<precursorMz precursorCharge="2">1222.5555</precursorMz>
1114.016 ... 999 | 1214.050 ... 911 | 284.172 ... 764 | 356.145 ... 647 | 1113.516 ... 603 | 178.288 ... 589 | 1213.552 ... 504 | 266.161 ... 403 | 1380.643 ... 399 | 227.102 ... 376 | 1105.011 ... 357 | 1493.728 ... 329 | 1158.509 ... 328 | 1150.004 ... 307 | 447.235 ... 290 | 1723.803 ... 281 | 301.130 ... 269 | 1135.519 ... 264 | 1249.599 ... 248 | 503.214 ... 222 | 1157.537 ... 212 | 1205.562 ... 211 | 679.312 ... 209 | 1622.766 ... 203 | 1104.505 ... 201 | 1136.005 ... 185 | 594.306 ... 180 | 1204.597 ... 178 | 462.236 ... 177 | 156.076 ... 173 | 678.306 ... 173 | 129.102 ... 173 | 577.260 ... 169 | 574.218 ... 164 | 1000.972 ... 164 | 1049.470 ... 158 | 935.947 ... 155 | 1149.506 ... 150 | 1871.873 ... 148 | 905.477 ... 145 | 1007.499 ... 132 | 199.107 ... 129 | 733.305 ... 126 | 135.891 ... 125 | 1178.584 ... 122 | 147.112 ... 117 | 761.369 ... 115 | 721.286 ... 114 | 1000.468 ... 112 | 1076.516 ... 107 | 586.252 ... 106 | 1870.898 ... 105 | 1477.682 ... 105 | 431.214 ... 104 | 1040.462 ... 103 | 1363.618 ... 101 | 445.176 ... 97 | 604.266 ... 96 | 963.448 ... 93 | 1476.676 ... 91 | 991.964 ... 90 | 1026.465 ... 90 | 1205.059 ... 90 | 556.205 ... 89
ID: MSPEEFTEIMNQREQFYHK
Estimated confidence: 0.99
Lower-ranked matches: none
Modified residues: none
Chemical formula: C107H158N28O34S2
Calculated mass: 2443.0937 Da
Explained intensity: 71%
Bond coverage: 13 of 18
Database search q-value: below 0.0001
Protein: Hydroxymethylglutaryl-CoA synthase, mitochondrial (Hmgcs2, P54869)
Residues: 455-473
Precursor neutral mass: 2443.096 Da
Order not shown by the fragments: M1-S2, P3-E4, N11-Q12, R13-Q15
Ion assignments: y1-H2O at 129.102 | y1 at 147.112 | int. PE-CO at 199.107 | int. PE at 227.102 | y2-H2O at 266.161 | y2 at 284.172 | int. YH at 301.130 | int. PEE at 356.145 | b4 at 445.176 | y3 at 447.235 | int. PEEF at 503.214 | b5-H2O at 556.205 | b5 at 574.218 | y4 at 594.306 | b6 at 721.286 | int. PEEFTE at 733.305 | y14^2+ at 935.947 | y15-NH3^2+ at 991.964 | y15^2+ at 1000.468 | y15^2+ M+1 at 1000.972 | y7 at 1007.499 | y17-H2O^2+ at 1104.505 | y17-NH3^2+ at 1105.011 | y17^2+ at 1113.516 | y17^2+ M+1 at 1114.016 | b18^2+ at 1149.506 | b18^2+ M+1 at 1150.004 | precursor-H2O^2+ at 1213.552 | precursor-NH3^2+ at 1214.050 | y9 at 1249.599 | y10-NH3 at 1363.618 | y10 at 1380.643 | y11-NH3 at 1476.676 | y11-NH3 M+1 at 1477.682 | y11 at 1493.728 | y12 at 1622.766 | y13 at 1723.803 | y14 at 1870.898

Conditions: The sample is from Mus musculus. Recorded for this sample: material: chromatoid body from testis; genotype: Smg6 germ-cell conditional knockout (Ngn3-Cre); extract: DDX4 immunoprecipitation (chromatoid body isolation). Digestion enzyme: trypsin. Run on LTQ Orbitrap Elite, fragmented with HCD.